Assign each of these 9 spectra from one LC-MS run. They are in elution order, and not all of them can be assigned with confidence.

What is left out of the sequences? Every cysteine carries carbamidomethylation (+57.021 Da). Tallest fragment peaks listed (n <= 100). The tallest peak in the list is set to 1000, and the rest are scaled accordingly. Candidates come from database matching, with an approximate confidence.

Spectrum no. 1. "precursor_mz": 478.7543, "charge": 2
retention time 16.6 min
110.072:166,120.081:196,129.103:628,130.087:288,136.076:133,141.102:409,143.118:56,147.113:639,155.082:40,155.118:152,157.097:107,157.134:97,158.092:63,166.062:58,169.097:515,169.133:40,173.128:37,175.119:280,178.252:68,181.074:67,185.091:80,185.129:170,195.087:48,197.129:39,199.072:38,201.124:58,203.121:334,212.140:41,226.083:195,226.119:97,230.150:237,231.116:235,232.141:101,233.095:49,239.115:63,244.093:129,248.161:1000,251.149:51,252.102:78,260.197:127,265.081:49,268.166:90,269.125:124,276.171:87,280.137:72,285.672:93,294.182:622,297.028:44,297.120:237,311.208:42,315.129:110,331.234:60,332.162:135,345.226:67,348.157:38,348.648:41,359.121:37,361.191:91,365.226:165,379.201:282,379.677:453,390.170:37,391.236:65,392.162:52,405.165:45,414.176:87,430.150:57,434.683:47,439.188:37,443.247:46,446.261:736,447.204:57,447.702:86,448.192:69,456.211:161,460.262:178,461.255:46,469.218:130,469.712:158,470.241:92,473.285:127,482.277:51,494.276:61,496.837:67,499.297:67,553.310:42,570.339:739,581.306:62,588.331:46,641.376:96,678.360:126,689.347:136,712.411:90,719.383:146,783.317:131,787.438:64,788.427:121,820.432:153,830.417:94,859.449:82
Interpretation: ENAAPGAIGR isolated at M+1, very high, 99%
Identified fragments:
mz,ion
175.119,y1
232.141,y2
345.226,y3
473.285,y5
570.339,y6
285.672,y6++
641.376,y7
712.411,y8
244.093,b2
315.129,b3
158.092,y1-NH3
553.310,y6-NH3
226.083,b2-H2O
297.120,b3-H2O

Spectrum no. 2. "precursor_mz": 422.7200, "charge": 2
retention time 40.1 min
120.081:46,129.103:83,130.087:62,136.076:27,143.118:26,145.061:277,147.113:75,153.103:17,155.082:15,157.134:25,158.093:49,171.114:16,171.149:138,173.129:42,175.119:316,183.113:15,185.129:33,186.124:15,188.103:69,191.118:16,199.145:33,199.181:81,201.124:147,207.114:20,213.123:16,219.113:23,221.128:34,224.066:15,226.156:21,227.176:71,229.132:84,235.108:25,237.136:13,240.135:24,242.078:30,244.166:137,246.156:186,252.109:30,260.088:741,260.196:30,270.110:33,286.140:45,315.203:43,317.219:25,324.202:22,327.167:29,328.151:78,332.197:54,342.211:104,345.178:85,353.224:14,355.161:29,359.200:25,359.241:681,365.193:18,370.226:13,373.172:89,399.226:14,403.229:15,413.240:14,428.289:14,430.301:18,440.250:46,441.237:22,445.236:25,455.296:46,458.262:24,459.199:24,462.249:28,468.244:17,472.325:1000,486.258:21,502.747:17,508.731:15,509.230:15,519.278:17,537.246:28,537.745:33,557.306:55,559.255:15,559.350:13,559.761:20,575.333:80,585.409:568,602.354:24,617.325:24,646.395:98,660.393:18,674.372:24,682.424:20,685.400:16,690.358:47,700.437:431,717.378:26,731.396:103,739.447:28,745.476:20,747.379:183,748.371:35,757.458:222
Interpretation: PGDLTWR, low, 55%; alternatively other, low, 45%
Identified fragments:
mz,ion
175.119,y1
462.249,y3
575.333,y4
690.358,y5
747.379,y6
155.082,b2
270.110,b3
158.093,y1-NH3
365.193,y6-H2O++

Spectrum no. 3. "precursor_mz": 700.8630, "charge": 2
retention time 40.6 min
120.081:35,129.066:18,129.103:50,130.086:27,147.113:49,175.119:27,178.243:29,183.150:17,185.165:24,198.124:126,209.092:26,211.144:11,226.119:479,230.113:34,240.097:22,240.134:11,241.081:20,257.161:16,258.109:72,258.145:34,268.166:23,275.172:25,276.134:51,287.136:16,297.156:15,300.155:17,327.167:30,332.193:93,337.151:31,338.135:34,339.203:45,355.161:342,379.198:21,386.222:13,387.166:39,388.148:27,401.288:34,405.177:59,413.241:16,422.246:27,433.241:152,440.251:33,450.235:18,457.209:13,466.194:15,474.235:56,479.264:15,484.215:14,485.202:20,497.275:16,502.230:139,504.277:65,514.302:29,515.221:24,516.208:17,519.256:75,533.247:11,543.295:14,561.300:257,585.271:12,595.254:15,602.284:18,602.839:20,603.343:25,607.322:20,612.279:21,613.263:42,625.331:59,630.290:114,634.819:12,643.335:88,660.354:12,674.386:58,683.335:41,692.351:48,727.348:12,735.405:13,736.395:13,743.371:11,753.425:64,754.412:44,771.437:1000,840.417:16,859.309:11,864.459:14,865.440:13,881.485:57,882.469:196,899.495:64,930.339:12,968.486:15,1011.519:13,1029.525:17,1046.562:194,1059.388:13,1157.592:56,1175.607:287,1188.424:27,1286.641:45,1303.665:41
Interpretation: PQEFQPLGATGQK, very high, 99%
Identified fragments:
mz,ion
147.113,y1
275.172,y2
332.193,y3
433.241,y4
504.277,y5
561.300,y6
674.386,y7
771.437,y8
386.222,y8++
899.495,y9
1046.562,y10
1175.607,y11
1303.665,y12
226.119,b2
355.161,b3
502.230,b4
630.290,b5
727.348,b6
968.486,b9
129.103,y1-H2O
130.086,y1-NH3
257.161,y2-H2O
258.145,y2-NH3
543.295,y6-H2O
753.425,y8-H2O
754.412,y8-NH3
881.485,y9-H2O
882.469,y9-NH3
1157.592,y11-H2O
1286.641,y12-NH3
643.335,y12-H2O++
209.092,b2-NH3
337.151,b3-H2O
338.135,b3-NH3
484.215,b4-H2O
485.202,b4-NH3
612.279,b5-H2O
613.263,b5-NH3
198.124,a2
327.167,a3
474.235,a4
692.351,precursor-NH3++
129.066,int. GA
183.150,int. PL-CO
211.144,int. PL
230.113,int. GAT
240.097,int. QE-H2O
258.109,int. QE
268.166,int. PLG
276.134,int. FQ
287.136,int. TGQ
339.203,int. QPL
387.166,int. QEF-H2O
405.177,int. QEF
440.251,int. PLGAT
497.275,int. PLGATG
120.081,immonium F

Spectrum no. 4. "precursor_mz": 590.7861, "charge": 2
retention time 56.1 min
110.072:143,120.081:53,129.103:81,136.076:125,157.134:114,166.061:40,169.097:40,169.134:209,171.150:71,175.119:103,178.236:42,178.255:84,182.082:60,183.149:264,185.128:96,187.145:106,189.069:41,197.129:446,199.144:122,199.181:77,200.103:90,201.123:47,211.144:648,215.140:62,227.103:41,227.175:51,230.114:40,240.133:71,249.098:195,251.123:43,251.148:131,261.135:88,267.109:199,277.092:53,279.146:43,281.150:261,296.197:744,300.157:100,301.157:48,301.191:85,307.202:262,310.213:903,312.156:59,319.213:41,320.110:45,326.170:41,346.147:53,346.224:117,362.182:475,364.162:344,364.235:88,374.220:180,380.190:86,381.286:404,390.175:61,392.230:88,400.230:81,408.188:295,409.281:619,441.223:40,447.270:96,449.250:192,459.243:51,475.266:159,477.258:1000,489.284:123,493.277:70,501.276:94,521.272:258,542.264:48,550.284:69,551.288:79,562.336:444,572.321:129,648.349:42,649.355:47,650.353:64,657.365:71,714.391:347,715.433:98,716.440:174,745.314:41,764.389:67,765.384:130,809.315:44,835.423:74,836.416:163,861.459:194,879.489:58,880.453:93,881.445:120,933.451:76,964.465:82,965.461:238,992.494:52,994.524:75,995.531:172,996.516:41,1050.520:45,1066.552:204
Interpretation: GMMFGGVTPGAR, high, 90%
Identified fragments:
mz,ion
175.119,y1
400.230,y4
501.276,y5
657.365,y7
714.391,y8
861.459,y9
992.494,y10
189.069,b2
320.110,b3
120.081,immonium F

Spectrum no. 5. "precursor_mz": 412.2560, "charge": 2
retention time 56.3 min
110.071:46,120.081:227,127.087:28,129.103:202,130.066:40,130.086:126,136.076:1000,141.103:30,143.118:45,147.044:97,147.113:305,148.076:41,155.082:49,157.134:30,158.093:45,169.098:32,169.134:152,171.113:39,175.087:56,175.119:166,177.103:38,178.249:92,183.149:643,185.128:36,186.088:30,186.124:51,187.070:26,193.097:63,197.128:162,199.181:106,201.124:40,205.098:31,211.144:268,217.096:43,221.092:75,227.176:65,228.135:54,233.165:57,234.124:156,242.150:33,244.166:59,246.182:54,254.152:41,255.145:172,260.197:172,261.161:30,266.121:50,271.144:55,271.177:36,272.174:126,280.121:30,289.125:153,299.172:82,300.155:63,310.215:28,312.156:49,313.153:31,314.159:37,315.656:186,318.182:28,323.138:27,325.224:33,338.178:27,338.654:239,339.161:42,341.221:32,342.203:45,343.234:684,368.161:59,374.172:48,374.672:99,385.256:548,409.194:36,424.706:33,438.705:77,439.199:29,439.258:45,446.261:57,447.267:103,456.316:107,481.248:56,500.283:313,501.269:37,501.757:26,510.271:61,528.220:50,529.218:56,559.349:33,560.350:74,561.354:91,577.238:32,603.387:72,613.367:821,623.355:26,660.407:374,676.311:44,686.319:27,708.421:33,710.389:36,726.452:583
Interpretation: PLIDIPR, very high, 99%
Identified fragments:
mz,ion
175.119,y1
272.174,y2
385.256,y3
500.283,y4
613.367,y5
726.452,y6
211.144,b2
439.258,b4
158.093,y1-NH3
255.145,y2-NH3
183.149,a2
342.203,int. LID

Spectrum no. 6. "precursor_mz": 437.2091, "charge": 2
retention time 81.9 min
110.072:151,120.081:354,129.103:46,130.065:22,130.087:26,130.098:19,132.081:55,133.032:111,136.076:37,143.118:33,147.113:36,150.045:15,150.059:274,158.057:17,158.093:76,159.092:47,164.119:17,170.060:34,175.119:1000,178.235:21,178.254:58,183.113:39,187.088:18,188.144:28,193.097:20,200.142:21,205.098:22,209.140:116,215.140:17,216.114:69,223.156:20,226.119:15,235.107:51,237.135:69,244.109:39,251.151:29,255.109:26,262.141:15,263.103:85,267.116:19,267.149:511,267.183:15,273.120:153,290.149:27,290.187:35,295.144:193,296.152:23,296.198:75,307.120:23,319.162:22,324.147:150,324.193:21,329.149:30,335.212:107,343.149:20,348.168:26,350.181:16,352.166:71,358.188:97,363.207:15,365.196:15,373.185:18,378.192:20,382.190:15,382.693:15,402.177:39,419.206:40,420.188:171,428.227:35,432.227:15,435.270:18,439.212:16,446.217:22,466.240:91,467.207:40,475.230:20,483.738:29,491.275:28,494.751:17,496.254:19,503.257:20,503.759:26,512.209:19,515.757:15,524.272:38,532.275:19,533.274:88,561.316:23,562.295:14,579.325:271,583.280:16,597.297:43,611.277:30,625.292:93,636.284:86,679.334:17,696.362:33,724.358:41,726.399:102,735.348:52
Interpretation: no reliable match

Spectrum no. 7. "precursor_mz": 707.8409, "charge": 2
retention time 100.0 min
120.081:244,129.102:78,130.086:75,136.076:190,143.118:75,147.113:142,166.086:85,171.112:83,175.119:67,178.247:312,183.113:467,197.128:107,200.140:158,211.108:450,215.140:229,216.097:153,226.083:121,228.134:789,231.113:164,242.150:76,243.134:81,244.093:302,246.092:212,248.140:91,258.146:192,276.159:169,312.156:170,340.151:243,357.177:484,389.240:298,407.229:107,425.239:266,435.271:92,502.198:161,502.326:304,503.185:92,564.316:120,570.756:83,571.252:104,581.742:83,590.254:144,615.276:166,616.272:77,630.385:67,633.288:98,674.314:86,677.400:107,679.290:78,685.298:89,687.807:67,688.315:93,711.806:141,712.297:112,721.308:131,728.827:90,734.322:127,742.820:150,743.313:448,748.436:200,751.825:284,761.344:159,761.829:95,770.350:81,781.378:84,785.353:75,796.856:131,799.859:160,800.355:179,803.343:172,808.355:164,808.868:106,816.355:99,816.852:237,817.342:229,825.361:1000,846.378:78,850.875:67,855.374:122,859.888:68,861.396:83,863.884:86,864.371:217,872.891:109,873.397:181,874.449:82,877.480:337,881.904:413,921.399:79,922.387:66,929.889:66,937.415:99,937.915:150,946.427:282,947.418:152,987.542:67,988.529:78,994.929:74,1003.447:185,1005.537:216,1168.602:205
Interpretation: MNYQEALEFLR isolated at M+1, moderate, 65%; alternatively MN[Deamidated]YQEALEFLR, very low, 25%
Either deamidation, or the instrument picked a heavier isotope.
Identified fragments (top candidate):
mz,ion
175.119,y1
435.271,y3
564.316,y4
677.400,y5
748.436,y6
877.480,y7
1005.537,y8
1168.602,y9
246.092,b2
120.081,immonium F
136.076,immonium Y

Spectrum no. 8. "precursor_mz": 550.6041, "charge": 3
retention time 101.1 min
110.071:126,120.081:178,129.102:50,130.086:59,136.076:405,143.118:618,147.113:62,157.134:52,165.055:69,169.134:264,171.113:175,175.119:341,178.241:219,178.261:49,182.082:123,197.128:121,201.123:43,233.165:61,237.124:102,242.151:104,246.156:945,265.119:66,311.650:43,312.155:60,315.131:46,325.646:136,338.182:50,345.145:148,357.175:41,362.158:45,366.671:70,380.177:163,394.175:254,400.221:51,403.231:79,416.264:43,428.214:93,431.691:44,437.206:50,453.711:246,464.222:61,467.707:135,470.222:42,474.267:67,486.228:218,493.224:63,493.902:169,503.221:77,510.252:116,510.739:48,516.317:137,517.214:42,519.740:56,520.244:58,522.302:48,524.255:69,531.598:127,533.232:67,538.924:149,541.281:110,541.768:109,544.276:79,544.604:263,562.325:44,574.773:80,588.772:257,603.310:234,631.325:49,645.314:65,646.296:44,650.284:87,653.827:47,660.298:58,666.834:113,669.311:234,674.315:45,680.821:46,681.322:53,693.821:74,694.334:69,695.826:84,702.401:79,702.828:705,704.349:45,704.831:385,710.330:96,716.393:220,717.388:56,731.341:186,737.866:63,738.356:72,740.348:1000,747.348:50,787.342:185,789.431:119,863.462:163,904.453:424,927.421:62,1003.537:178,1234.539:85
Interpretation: GLAAGLEHFLELDAR + a calcium ion in place of two protons (+37.947 Da) (site open), high, 90%
Identified fragments:
mz,ion
175.119,y1
246.156,y2
474.267,y4
603.310,y5
716.393,y6
863.462,y7
669.311,y11++
704.831,y12++
470.222,y12+++
740.348,y13++
493.902,y13+++
531.598,y14+++
171.113,b2
242.151,b3
650.284,b7
787.342,b8
394.175,b8++
467.707,b9++
524.255,b10++
588.772,b11++
645.314,b12++
702.828,b13++
695.826,y12-H2O++
731.341,y13-H2O++
693.821,b13-H2O++
143.118,a2
544.604,precursor-H2O+++
110.071,immonium H
120.081,immonium F

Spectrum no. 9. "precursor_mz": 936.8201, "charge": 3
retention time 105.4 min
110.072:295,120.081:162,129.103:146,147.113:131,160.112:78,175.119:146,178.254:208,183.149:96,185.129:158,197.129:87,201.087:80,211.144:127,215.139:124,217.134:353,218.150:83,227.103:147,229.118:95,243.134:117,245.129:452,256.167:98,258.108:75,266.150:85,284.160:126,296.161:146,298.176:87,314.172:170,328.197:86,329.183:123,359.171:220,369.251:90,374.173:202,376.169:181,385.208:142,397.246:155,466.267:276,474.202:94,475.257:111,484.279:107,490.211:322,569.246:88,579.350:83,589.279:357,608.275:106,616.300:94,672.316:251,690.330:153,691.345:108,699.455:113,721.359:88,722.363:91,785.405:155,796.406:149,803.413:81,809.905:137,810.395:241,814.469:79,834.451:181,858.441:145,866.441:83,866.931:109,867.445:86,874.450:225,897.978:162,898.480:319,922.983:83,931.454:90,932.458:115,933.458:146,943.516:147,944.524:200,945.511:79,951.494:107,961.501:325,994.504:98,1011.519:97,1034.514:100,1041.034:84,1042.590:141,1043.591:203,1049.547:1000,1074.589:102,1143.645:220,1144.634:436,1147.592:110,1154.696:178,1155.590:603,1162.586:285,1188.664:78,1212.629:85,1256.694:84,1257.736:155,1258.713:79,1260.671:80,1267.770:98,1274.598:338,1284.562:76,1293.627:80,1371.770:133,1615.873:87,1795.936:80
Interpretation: ELAALPDPVGEVTSMWTRPNGLQIGR isolated at M+1, high, 90%
Identified fragments:
mz,ion
175.119,y1
922.983,y16++
951.494,y17++
1049.547,y19++
1155.590,y21++
243.134,b2
314.172,b3
385.208,b4
328.197,y3-NH3
1041.034,y19-NH3++
296.161,b3-H2O
945.511,b10-H2O
215.139,a2

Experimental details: The sample was prepared from Moorella thermoacetica ATCC 39073. Proteolytic enzyme: trypsin. Acquired on Orbitrap Fusion Lumos with HCD.